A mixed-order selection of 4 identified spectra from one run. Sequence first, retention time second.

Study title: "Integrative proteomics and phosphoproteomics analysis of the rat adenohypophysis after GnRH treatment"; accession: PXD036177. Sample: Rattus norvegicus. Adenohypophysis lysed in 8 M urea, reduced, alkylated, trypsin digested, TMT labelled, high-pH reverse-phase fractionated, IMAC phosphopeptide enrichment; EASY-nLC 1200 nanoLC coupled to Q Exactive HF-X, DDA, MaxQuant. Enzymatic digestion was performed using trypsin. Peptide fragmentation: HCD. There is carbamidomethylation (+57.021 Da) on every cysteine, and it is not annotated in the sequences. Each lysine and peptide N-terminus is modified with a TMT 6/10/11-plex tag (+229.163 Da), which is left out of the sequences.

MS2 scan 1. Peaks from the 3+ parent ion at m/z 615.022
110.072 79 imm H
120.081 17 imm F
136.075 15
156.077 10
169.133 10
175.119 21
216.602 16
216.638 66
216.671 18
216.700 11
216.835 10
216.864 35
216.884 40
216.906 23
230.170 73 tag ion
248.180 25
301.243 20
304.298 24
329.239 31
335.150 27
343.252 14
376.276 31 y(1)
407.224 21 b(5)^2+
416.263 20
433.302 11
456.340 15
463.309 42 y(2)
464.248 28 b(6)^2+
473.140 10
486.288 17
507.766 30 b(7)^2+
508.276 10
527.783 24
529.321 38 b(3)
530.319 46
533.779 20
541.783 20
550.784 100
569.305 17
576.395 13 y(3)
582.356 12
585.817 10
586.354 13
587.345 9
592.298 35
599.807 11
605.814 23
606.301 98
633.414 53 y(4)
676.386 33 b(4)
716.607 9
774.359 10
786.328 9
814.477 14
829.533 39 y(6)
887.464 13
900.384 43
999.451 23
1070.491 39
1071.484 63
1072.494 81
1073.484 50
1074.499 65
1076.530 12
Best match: ALDFHNSPVGISK (confident)
RT: 38.8 min

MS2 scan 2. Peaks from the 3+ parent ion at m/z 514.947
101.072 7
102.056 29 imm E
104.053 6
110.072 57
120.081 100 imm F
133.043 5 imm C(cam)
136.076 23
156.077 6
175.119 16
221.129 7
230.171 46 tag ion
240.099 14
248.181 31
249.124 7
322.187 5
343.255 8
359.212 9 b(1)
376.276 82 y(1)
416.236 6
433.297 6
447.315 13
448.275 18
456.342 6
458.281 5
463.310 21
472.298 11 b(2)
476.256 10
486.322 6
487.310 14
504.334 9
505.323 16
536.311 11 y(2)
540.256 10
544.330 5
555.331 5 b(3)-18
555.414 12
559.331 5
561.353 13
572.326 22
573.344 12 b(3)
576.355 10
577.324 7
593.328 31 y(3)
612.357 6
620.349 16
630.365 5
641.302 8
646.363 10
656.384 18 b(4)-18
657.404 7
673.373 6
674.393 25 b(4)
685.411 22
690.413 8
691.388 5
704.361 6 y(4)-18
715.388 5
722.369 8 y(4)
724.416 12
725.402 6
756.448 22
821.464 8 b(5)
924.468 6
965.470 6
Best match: EITTFEGCK (confident)
RT: 34.0 min

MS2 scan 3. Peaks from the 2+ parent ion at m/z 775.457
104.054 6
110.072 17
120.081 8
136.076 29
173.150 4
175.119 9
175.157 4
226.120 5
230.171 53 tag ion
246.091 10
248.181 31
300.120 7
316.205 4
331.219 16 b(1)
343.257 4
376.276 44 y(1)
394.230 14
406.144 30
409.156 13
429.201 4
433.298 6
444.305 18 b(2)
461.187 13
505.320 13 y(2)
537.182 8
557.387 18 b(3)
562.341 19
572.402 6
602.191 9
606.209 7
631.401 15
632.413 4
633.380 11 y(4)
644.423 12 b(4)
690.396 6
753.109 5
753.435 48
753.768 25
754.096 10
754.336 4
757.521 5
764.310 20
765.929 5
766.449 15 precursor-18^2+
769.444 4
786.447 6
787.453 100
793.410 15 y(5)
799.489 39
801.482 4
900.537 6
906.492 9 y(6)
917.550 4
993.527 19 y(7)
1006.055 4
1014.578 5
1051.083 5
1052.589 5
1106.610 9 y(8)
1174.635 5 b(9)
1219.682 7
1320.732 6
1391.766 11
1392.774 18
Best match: TLLSLCGAEK (confident)
RT: 43.3 min

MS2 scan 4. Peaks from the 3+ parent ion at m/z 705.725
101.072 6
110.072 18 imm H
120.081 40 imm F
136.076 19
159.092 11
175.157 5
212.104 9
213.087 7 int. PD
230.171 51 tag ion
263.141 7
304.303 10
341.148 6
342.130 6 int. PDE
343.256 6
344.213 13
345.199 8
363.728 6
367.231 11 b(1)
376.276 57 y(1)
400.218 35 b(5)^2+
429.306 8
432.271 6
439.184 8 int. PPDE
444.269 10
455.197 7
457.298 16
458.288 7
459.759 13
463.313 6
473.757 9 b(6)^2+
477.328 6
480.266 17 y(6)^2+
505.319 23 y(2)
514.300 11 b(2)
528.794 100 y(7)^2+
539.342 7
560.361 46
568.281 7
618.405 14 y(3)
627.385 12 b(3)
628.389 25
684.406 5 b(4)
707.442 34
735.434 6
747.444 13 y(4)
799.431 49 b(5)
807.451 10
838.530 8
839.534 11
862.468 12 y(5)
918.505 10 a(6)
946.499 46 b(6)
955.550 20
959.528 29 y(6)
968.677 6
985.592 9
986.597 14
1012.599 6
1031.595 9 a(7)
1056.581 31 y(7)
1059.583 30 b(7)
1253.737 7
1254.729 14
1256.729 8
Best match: HFIGDFLPPDELEK (confident)
Probably mixed in: TTPVPLFPNENLPSK, 3+, precursor 704.75. Ions: 560.361 = y(3), 628.389 = b(4), 838.530 = b(6), 985.592 = b(7)
RT: 47.3 min